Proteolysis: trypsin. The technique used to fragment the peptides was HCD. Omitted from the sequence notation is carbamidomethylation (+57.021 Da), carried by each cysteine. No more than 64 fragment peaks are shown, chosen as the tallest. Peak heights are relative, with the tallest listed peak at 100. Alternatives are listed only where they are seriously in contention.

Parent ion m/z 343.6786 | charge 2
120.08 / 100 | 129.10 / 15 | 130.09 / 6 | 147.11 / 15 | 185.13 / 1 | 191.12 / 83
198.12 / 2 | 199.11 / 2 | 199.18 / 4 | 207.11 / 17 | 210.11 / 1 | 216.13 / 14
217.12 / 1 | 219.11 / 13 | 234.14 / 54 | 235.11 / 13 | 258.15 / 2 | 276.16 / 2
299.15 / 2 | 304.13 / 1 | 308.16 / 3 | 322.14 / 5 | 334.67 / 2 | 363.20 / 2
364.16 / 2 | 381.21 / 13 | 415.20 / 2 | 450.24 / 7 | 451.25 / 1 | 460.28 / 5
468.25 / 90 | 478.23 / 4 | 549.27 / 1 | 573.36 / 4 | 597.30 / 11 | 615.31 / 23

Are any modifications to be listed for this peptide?
No, none to report.

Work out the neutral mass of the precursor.
The calculation (m/z − 1.00728) × 2 returns 685.343 Da.

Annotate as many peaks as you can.
147.11: y1
234.14: y2
381.21: y3
468.25: y4
615.31: y5
308.16: y5(2+)
219.11: b2
129.10: y1-H2O
130.09: y1-NH3
216.13: y2-H2O
217.12: y2-NH3
363.20: y3-H2O
450.24: y4-H2O
597.30: y5-H2O
299.15: y5-H2O(2+)
191.12: a2
334.67: p-H2O(2+)
207.11: int FS-CO
235.11: int FS
304.13: int SFS-H2O
322.14: int SFS
120.08: imm(F)

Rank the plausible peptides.
AFSFSK
Confidence in the match: 0.99

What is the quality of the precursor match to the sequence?
Theoretical m/z = 343.6790, thus error = -1.3 ppm.

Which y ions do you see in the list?
y1, y2, y3, y4 and y5.